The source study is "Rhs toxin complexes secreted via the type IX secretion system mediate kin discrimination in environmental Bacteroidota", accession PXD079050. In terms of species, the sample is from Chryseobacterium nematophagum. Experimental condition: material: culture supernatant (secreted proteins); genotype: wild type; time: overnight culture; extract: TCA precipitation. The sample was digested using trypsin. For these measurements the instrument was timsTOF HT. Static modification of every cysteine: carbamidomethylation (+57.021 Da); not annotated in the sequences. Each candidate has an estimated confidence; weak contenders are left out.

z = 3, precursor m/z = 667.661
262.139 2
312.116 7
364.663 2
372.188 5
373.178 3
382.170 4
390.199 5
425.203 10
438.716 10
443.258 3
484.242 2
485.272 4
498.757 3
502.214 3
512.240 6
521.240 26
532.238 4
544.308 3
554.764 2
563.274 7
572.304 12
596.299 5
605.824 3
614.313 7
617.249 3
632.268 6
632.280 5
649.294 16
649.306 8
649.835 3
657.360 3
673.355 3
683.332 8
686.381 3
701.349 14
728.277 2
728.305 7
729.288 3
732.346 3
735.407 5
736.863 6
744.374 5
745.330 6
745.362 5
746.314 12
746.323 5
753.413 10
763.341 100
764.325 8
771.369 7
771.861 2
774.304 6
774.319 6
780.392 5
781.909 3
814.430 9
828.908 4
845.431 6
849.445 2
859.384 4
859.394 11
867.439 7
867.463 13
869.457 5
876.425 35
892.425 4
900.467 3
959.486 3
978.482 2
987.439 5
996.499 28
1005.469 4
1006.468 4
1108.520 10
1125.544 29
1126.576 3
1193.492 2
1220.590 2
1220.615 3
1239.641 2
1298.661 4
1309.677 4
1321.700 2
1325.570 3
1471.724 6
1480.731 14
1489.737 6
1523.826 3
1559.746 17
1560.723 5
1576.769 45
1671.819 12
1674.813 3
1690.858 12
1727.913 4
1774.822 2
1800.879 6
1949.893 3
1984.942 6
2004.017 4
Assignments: 763.341 -> y6, 1576.769 -> y13, 876.425 -> y7, 1125.544 -> b10, 996.499 -> b9, 521.240 -> y4, 1559.746 -> y13-NH3, 649.294 -> y5, 1480.731 -> b13, 867.463 -> b8, 746.314 -> y6-NH3, 1671.819 -> y14-H2O, 859.394 -> y7-NH3, 425.203 -> b4, 438.716 -> y7^2, 1108.520 -> b10-NH3, 753.413 -> b7, 312.116 -> b3, 563.274 -> b10^2, 1471.724 -> y12-H2O, 512.240 -> b5, 632.268 -> y5-NH3, 745.330 -> y6-H2O, 845.431 -> y14^2, 1800.879 -> y15, 736.863 -> y12-NH3^2, 1489.737 -> y12, 372.188 -> y3-H2O, 745.362 -> y12^2, 735.407 -> b7-H2O, 390.199 -> y3, 485.272 -> int KLNE, 1006.468 -> y8 isotope, 1005.469 -> y8, 382.170 -> y6^2, 892.425 -> y15-NH3^2, 498.757 -> b9^2, 1220.615 -> b11-H2O, 732.346 -> b13-NH3^2, 554.764 -> b10-NH3^2, 978.482 -> b9-H2O, 262.139 -> y2, 849.445 -> b8-H2O, 484.242 -> a5
Peptide: EAE(-18.01)LSKLNEEINQMQDK
Posterior probability: 45%
Alternative assignments: E(-18.01)AELSKLNEEINQMQDK [40%]
The site of the modification is ambiguous.
Protein match: OmpH family outer membrane protein (D1631_04805, A0A3M7LE65); Protein positions: 88-104; Taxon: Chryseobacterium nematophagum; Observed mass: 1999.961 Da